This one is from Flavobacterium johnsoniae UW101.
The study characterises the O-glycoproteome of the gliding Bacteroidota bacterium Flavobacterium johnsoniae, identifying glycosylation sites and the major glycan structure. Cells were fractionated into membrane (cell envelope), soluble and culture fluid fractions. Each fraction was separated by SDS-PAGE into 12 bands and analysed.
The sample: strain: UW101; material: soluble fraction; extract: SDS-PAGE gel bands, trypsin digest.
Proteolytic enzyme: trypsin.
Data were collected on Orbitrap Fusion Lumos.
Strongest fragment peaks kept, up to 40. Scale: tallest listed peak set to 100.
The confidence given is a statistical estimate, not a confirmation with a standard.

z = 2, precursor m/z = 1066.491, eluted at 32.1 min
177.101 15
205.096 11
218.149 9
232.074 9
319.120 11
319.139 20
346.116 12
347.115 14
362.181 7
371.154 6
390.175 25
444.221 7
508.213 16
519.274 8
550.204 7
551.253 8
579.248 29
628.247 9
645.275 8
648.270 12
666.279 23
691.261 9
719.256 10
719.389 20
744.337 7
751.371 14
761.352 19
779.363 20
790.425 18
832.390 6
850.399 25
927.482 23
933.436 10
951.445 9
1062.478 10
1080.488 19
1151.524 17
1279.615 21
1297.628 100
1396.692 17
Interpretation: GFNAC(+57.02)WVPGTDHASIATEAK
Confidence: confident, 99%
Chemical formula: C93H138N26O30S; Calculated monoisotopic mass: 2130.9793 Da; Organism: Flavobacterium johnsoniae
Peak labels:
- 1297.628: y13+
- 579.248: PGTDHA internal
- 390.175: b4+
- 927.482: y9+
- 1279.615: y13-H2O+
- 719.389: y7+
- 319.139: b3+
- 790.425: y8+
- 1396.692: y14+
- 508.213: PGTDH internal
- 177.101: a2+
- 347.115: C(+57.02)W internal
- 346.116: NAC(+57.02) internal
- 205.096: b2+
- 319.120: C(+57.02)W-CO internal
- 719.256: b6-NH3+
- 218.149: y2+
- 232.074: AC(+57.02) internal
- 519.274: y5+
- 362.181: a4+
- 550.204: b5+
- 371.154: PGTD internal